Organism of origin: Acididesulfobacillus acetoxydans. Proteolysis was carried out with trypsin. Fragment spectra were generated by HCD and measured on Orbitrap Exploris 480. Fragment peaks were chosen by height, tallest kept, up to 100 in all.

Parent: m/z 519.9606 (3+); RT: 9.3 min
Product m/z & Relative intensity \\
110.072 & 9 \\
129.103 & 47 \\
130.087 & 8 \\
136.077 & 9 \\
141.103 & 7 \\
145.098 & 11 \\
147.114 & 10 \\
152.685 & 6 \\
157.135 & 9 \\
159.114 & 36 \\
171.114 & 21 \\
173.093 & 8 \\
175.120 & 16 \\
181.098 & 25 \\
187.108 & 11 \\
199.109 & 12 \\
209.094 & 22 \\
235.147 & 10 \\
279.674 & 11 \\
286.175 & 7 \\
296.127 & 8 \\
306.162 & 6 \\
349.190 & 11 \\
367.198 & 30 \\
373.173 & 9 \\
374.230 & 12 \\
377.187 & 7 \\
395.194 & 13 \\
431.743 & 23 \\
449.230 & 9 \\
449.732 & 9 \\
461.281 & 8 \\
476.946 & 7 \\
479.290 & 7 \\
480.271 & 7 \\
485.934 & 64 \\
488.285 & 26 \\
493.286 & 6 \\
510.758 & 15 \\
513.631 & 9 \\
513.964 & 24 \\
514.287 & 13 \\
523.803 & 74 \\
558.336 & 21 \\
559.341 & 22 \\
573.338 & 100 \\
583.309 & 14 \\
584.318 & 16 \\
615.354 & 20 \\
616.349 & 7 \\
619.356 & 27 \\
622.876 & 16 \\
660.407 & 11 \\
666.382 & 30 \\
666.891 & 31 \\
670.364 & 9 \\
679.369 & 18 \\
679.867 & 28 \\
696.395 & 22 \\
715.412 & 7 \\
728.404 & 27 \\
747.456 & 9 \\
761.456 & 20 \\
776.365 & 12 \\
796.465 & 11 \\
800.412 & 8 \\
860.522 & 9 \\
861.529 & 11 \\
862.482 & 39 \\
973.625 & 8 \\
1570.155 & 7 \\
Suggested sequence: EPSVVAIDKTTNKR
Reliability: secure
Monoisotopic mass: 1556.8522 Da
Precursor mass error: +5.0 ppm
Matched intensity: 37%
Precursor neutral mass: 1556.860 Da
Fragment annotation: 175.120 = y1, 199.109 = a2, 209.094 = b2-H2O, 286.175 = int(SVV), 296.127 = b3-H2O, 374.230 = y6++, 395.194 = b4-H2O, 431.743 = y7++, 476.946 = y13+++, 488.285 = y8++, 514.287 = prec-NH3+++, 523.803 = y9++, 573.338 = y10++, 583.309 = b6, 619.356 = y5, 622.876 = y11++, 696.395 = b7, 747.456 = y6, 862.482 = y7
Apparently also in the isolation window: KEDPLLVTADKAKK, 3+, precursor 519.31. Ions: 147.114 = y1, 373.173 = b3, 660.407 = y6, 761.456 = y7, 860.522 = y8